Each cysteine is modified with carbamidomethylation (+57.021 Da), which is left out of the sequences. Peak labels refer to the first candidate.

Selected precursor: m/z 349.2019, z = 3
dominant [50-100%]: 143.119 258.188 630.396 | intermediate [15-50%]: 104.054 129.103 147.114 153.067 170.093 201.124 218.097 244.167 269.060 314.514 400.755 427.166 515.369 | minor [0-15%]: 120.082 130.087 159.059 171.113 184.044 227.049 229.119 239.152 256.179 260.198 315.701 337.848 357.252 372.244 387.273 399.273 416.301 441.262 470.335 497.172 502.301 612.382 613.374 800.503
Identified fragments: 147.11 y1 +K, 260.20 y2 +L, 416.30 y3 +R, 515.37 y4 +V, 258.19 y4(2+), 630.40 y5 +D, 315.70 y5(2+), 372.24 y6(2+) +I, 800.50 y7 +G, 400.76 y7(2+), 129.10 y1-H2O, 130.09 y1-NH3, 399.27 y3-NH3, 612.38 y5-H2O, 613.37 y5-NH3, 218.10 a2, 143.12 GI-CO internal, 171.11 GI internal, 201.12 ID-CO internal, 229.12 ID internal, 256.18 VR internal, 104.05 imm(M)
Best candidate: NMGIDVRLK (99%)
Elemental formula: C44H80N14O13S; Monoisotopic mass: 1044.5750 Da; Precursor mass error: +8.5 ppm; Bond coverage: 7 of 8; Precursor neutral mass: 1044.584 Da; Order taken from the database: N1-M2

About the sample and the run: Source species: Homo sapiens. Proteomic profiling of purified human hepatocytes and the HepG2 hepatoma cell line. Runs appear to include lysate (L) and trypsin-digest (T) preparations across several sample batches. Protein cleavage by trypsin. Ion dissociation was performed by HCD.